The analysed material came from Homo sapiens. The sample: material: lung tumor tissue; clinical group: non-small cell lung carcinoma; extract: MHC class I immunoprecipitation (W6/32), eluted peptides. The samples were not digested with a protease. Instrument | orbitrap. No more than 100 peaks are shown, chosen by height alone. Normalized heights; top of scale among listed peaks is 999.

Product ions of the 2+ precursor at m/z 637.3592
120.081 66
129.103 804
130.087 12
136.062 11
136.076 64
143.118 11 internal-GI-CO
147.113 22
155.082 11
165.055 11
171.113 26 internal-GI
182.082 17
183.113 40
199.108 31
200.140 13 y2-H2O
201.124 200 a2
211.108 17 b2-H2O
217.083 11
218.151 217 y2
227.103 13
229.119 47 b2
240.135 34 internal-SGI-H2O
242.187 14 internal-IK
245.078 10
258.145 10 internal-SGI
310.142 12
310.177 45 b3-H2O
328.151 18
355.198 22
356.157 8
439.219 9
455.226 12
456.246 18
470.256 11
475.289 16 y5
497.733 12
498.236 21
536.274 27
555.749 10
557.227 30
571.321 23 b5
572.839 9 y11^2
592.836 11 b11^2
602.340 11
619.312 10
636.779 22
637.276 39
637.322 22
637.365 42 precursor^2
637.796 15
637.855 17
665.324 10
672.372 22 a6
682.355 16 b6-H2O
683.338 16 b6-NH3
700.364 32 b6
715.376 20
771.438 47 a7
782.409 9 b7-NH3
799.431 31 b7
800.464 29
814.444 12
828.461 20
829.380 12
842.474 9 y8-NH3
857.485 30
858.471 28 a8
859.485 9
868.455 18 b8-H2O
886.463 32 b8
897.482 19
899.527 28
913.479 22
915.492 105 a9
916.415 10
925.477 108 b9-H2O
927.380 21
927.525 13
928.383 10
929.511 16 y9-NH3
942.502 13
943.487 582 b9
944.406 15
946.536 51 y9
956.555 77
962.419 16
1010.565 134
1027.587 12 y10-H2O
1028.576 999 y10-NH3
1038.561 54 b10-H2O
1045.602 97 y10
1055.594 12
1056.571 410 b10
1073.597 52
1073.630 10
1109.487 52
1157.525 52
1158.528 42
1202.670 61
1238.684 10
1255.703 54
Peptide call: EVVSREVSGIKA
ID confidence: 99%
Modifications: none | Formula: C54H96N16O19 | Error: +0.1 ppm | Backbone bonds with an ion: 10 of 11 | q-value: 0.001